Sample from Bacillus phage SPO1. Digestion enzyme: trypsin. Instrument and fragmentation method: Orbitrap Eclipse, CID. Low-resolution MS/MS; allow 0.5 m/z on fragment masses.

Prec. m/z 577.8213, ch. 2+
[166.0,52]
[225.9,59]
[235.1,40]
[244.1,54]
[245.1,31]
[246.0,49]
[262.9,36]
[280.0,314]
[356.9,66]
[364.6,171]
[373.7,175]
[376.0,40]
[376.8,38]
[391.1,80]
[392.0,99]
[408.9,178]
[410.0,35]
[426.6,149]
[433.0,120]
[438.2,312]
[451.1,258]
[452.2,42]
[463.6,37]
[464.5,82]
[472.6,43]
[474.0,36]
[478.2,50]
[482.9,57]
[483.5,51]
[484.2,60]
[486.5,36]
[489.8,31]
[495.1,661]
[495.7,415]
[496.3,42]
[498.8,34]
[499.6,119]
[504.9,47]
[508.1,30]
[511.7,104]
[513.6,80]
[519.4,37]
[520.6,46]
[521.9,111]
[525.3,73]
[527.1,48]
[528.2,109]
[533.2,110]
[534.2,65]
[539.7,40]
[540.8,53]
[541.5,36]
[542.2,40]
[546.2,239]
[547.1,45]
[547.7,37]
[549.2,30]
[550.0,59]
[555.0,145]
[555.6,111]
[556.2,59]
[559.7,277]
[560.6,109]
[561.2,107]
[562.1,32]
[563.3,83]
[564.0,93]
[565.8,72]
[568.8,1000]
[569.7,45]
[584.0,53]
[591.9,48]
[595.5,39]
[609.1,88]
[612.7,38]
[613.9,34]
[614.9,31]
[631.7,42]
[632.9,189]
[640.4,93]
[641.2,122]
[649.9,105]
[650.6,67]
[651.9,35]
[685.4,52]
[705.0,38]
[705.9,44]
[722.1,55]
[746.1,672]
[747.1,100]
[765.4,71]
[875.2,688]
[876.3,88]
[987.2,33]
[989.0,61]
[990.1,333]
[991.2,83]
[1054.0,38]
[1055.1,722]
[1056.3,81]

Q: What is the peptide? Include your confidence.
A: [TMTpro]-QISIENF
Estimated probability: 98%

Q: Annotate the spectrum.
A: y1 166.0, y2 280.0, y3 408.9, y4 521.9, y5 609.1, y6 722.1, b1 433.0, b2 546.2, b3 632.9, b4 746.1, b5 875.2, y2-NH3 262.9, y3-NH3 392.0, b2-H2O 528.2, parent-H2O^2+ 568.8, y3 isotope 410.0, b2 isotope 547.1, b4 isotope 747.1, b5 isotope 876.3

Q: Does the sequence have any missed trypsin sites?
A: Zero missed sites.

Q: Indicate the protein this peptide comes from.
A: Gp21.9 (21.9, B6V2S8), residues 5 to 11.

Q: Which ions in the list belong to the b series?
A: b1, b2, b3, b4 and b5.

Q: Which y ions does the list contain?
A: y1, y2, y3, y4, y5 and y6.